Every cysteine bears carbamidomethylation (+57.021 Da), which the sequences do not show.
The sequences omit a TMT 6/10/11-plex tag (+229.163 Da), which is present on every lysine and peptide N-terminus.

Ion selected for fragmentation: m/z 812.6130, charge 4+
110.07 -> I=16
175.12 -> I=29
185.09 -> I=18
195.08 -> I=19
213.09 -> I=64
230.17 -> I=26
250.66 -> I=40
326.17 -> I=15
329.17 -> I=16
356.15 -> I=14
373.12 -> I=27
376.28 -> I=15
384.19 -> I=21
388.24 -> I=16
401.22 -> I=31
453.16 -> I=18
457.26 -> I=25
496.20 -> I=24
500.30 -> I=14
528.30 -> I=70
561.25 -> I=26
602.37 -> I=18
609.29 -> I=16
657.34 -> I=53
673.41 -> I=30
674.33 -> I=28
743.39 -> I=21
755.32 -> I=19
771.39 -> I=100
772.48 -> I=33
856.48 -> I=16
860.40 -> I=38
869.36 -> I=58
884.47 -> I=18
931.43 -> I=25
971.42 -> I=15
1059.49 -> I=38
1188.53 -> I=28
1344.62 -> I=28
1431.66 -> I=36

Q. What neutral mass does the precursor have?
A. The calculation (m/z − 1.00728) × 4 returns 3246.423 Da.

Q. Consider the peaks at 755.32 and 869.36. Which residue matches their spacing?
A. It works out to 114.04, which fits asparagine (N) (residue mass 114.04).

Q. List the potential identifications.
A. SAS(ph)AENIPDLPCDHSGVEGAAGELCPER
ID confidence: good, 95%

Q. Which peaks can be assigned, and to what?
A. 110.07 imm H; 175.12 y1; 185.09 int PD-CO; 213.09 int PD; 230.17 tag ion; 326.17 int IPD; 373.12 int PCD; 384.19 y3-NH3; 388.24 b2; 401.22 y3; 457.26 b3-H3PO4; 528.30 b4-H3PO4; 561.25 y4; 657.34 b5-H3PO4; 674.33 y5; 755.32 b5; 771.39 b6-H3PO4; 860.40 y7; 869.36 b6; 884.47 b7-H3PO4; 931.43 y8; 1059.49 y10; 1188.53 y11; 1344.62 y13; 1431.66 y14